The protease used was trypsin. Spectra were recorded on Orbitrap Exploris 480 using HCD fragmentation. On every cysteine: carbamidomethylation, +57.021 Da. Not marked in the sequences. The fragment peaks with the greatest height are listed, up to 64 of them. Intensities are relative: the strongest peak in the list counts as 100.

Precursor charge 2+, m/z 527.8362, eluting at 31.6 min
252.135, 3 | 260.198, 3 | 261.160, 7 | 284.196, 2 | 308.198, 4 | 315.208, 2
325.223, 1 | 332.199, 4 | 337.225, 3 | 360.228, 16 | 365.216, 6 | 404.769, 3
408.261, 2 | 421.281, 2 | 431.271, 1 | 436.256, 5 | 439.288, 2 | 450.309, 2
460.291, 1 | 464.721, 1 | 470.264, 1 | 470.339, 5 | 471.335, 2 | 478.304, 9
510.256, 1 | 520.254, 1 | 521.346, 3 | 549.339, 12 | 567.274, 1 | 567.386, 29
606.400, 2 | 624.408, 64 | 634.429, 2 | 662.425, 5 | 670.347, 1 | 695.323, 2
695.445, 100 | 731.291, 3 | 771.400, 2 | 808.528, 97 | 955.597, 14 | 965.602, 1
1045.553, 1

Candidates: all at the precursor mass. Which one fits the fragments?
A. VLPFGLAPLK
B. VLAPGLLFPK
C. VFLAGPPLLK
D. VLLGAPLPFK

VFLAGPPLLK (C). Counting the matched b and y ions gives 3 for A, 3 for B, 12 for C and 3 for D.

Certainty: confident
Peak annotations: 252.135 [internal-GPP]; 260.198 [y(2)]; 261.160 [internal-FL]; 284.196 [y(5)(2+)]; 308.198 [internal-PPL]; 332.199 [internal-FLA]; 360.228 [b(3)]; 365.216 [internal-GPPL]; 404.769 [y(8)(2+)]; 421.281 [internal-PPLL]; 431.271 [b(4)]; 470.339 [y(4)]; 478.304 [y(9)(2+)]; 567.386 [y(5)]; 624.408 [y(6)]; 695.445 [y(7)]; 808.528 [y(8)]; 955.597 [y(9)]